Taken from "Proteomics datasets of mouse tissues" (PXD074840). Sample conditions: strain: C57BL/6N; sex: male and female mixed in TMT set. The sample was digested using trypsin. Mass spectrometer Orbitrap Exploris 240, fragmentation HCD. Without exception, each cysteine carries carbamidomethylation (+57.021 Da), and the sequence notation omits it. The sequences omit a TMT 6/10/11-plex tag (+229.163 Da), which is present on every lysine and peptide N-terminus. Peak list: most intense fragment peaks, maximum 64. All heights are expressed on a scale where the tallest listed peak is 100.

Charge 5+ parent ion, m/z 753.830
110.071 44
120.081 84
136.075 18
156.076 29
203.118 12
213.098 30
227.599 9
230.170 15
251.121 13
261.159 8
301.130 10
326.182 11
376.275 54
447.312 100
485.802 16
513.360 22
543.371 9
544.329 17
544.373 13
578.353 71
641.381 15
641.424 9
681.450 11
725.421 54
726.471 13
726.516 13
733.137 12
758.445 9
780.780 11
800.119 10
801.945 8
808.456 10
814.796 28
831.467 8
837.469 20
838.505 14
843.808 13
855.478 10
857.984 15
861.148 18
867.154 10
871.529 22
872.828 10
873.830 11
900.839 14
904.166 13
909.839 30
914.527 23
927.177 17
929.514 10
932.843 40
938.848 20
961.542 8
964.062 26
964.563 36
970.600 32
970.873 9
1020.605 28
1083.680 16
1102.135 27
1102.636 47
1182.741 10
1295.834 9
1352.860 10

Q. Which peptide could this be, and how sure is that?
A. AVLPAVCFNRPFLIVIYHTSAQSILFMAK
Probability correct: 99%

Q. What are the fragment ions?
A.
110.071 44 imm(H)
120.081 84 imm(F)
136.075 18 imm(Y)
156.076 29 ?
203.118 12 ?
213.098 30 ?
227.599 9 ?
230.170 15 tag ion
251.121 13 ?
261.159 8 internal FL
301.130 10 internal YH
326.182 11 ?
376.275 54 y1
447.312 100 y2
485.802 16 ?
513.360 22 b3
543.371 9 ?
544.329 17 ?
544.373 13 ?
578.353 71 y3
641.381 15 ?
641.424 9 ?
681.450 11 b5
725.421 54 y4
726.471 13 ?
726.516 13 ?
733.137 12 ?
758.445 9 ?
780.780 11 b18(3+)
800.119 10 ?
801.945 8 ?
808.456 10 ?
814.796 28 ?
831.467 8 ?
837.469 20 ?
838.505 14 y5
843.808 13 ?
855.478 10 ?
857.984 15 b13(2+)
861.148 18 ?
867.154 10 b21(3+)
871.529 22 ?
872.828 10 ?
873.830 11 ?
900.839 14 ?
904.166 13 ?
909.839 30 b22(3+)
914.527 23 b14(2+)
927.177 17 ?
929.514 10 ?
932.843 40 ?
938.848 20 b23(3+)
961.542 8 ?
964.062 26 b15(2+)
964.563 36 b15(2+)+i
970.600 32 ?
970.873 9 ?
1020.605 28 b16(2+)
1083.680 16 ?
1102.135 27 b17(2+)
1102.636 47 b17(2+)+i
1182.741 10 ?
1295.834 9 ?
1352.860 10 ?

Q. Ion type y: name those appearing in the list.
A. y1, y2, y3, y4 and y5.